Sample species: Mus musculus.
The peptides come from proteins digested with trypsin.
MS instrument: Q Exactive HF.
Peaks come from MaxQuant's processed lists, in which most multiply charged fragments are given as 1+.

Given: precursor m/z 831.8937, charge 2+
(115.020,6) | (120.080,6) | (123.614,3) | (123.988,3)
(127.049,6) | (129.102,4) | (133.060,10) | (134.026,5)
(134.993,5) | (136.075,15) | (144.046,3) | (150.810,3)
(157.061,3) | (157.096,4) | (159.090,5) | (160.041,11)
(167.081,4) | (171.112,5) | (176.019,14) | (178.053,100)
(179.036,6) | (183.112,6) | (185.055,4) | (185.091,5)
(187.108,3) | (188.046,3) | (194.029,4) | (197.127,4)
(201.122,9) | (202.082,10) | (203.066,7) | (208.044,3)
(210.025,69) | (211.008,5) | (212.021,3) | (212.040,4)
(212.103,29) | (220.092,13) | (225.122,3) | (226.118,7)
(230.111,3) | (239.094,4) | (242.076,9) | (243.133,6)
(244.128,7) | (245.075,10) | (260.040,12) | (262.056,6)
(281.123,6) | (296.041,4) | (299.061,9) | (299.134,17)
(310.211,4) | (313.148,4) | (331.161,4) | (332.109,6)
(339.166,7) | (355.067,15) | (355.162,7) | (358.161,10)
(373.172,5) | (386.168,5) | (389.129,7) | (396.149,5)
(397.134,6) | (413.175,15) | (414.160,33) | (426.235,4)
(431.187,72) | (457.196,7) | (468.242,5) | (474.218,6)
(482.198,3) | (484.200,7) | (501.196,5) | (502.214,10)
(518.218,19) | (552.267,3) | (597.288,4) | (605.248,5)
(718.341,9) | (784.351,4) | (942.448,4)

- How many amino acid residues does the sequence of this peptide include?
  The peptide has 17 residues.

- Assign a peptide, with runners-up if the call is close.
  GSDELLSGSVLSSPNSN
Chance of being right: 99%

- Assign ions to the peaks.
  - 127.049: b2-H2O
- 133.060: y1
- 202.082: y2-H2O
- 203.066: y2-NH3
- 220.092: y2
- 226.118: int. GSV-H2O
- 242.076: b3-H2O
- 244.128: int. GSV
- 281.123: int. SPN-H2O
- 299.134: int. SPN
- 331.161: int. SGSV
- 332.109: int. SDE
- 358.161: int. DEL
- 386.168: int. SSPN
- 389.129: b4
- 413.175: y4-H2O
- 414.160: y4-NH3
- 431.187: y4
- 474.218: a5
- 484.200: b5-H2O
- 501.196: y5-NH3
- 502.214: b5
- 518.218: y5
- 597.288: b6-H2O
- 605.248: y6
- 718.341: y7

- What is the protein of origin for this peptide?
  Polypyrimidine tract-binding protein 2 (Ptbp2, Q91Z31), residues 15 to 31.

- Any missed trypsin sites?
  Count: 0.

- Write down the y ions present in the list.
  y1, y2, y4, y5, y6 and y7.